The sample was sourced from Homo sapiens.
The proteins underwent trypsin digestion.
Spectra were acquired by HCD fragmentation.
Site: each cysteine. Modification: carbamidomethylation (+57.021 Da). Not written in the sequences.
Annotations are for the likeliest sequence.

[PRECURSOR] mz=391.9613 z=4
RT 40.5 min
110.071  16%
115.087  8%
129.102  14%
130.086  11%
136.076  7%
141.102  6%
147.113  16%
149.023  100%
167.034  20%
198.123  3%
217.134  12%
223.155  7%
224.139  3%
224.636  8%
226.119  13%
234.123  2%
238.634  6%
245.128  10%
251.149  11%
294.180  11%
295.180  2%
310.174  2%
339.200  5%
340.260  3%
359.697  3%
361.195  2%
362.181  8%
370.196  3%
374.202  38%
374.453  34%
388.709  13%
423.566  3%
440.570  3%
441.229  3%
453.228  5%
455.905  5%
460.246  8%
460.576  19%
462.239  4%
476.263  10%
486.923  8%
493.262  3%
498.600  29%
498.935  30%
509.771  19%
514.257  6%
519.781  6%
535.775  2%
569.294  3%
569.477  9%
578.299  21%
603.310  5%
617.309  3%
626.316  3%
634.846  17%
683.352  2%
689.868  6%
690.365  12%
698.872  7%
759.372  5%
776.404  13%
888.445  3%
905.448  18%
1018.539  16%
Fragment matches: y11 4+ 374.20, y11 4+ isotope 374.45, y11 3+ isotope 498.94, y11 3+ 498.60, y8 2+ 578.30, y7 2+ 509.77, y6 905.45, y9 2+ 634.85, immonium H 110.07, y1 147.11, y7 1018.54, y1-H2O 129.10, y5 776.40, y5 2+ 388.71, y10-NH3 2+ 690.37, y1-NH3 130.09, internal PQLH 476.26, immonium Y 136.08, y10 2+ 698.87, a2 141.10, y10-H2O 2+ 689.87, internal PQL 339.20, y5-NH3 759.37, y6 2+ 453.23, y9 3+ 423.57, b9 3+ 370.20, y8-H2O 2+ 569.29, y2 310.17
Putative peptide: APQLHLEYRFYK - 99%
Calculated mass: 1563.8198 Da; Precursor neutral mass: 1563.816 Da; Order not fixed by the main ion series: Y8-R9